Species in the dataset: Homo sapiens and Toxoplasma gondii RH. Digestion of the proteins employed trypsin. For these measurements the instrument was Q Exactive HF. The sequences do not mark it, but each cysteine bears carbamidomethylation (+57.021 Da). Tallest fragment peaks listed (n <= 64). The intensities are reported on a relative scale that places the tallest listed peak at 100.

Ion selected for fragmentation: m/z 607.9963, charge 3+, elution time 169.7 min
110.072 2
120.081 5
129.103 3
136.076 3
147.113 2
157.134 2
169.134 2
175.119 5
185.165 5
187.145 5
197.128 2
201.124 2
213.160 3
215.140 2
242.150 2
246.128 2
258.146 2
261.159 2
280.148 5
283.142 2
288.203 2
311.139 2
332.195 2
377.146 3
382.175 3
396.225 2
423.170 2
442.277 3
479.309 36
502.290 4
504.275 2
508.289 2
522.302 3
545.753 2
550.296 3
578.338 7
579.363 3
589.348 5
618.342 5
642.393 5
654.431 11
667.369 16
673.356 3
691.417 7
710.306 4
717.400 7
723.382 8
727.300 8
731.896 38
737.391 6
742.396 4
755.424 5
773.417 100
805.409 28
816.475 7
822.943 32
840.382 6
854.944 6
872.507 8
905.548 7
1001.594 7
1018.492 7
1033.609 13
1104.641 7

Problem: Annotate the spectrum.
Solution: 175.119 = y1 | 288.203 = y2 | 654.431 = y6 | 479.309 = y8(2+) | 667.369 = y11(2+) | 731.896 = y12(2+) | 805.409 = y13(2+) | 854.944 = y14(2+) | 213.160 = b2 | 723.382 = y12-NH3(2+) | 773.417 = y13-CH4SO(2+) | 822.943 = y14-CH4SO(2+) | 185.165 = a2 | 332.195 = a3 | 377.146 = int(NFD) | 120.081 = imm(F)

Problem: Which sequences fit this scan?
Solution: IVM[Oxidation]ENFDFRPGVILR (99%)

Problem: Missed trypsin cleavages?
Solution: None present.

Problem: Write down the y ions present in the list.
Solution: y1, y2, y6, y8, y11, y12, y13 and y14.

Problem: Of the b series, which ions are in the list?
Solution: b2.

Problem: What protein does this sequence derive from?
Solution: S-adenosylmethionine synthase (BN1205_090610, B9PPM7, Toxoplasma gondii), residues 358 to 372.